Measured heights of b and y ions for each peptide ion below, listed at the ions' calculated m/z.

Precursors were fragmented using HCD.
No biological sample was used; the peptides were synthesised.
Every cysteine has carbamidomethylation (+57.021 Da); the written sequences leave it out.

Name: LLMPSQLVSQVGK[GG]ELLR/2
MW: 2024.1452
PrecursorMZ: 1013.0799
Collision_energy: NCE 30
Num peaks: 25
175.119 8 y1
227.175 26 b2
288.203 3 y2
358.216 3 b3
401.287 4 y3
530.330 7 y4
670.359 7 b6
742.433 2 y12²⁺
772.468 4 y5
783.443 5 b7
785.949 3 y13²⁺
829.489 29 y6
834.476 100 y14²⁺
882.512 5 b8
899.996 36 y15²⁺
928.557 15 y7
956.538 3 y16²⁺
1056.616 11 y8
1143.648 58 y9
1196.671 3 b11
1242.716 32 y10
1355.801 15 y11
1483.859 4 y12
1570.891 6 y13
1667.944 23 y14

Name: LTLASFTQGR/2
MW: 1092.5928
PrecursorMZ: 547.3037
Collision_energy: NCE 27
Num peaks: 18
175.119 1 y1
215.139 48 b2
232.140 5 y2
328.223 10 b3
348.177 2 y6²⁺
360.199 6 y3
383.696 1 y7²⁺
399.260 9 b4
440.238 11 y8²⁺
461.247 23 y4
486.292 2 b5
490.762 3 y9²⁺
608.315 30 y5
695.347 100 y6
766.384 89 y7
862.467 2 b8
879.468 67 y8
980.516 13 y9

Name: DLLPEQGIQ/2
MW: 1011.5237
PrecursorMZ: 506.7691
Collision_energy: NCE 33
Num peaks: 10
147.076 100 y1
229.118 77 b2
260.160 8 y2
317.182 2 y3
342.202 9 b3
445.241 9 y4
671.336 34 y6
753.378 9 b7
784.420 4 y7
866.462 1 b8

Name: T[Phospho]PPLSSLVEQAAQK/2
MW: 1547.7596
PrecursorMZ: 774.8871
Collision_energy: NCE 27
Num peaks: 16
147.113 8 y1
275.171 8 y2
279.074 2 b2
346.208 10 y3
417.246 9 y4
545.304 8 y5
635.854 23 y12²⁺
674.347 22 y6
684.380 100 y13²⁺
773.415 22 y7
886.499 13 y8
973.531 26 y9
1060.563 33 y10
1173.647 33 y11
1270.700 65 y12
1367.753 3 y13

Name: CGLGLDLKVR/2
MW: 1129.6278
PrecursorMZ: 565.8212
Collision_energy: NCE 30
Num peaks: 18
175.119 19 y1
218.059 52 b2
274.187 8 y2
331.143 37 b3
388.165 11 b4
400.753 9 y7²⁺
402.282 9 y3
457.295 17 y8²⁺
485.806 14 y9²⁺
501.249 1 b5
515.366 25 y4
616.276 4 b6
630.393 35 y5
743.477 20 y6
800.499 100 y7
913.583 21 y8
956.523 4 b9
970.604 11 y9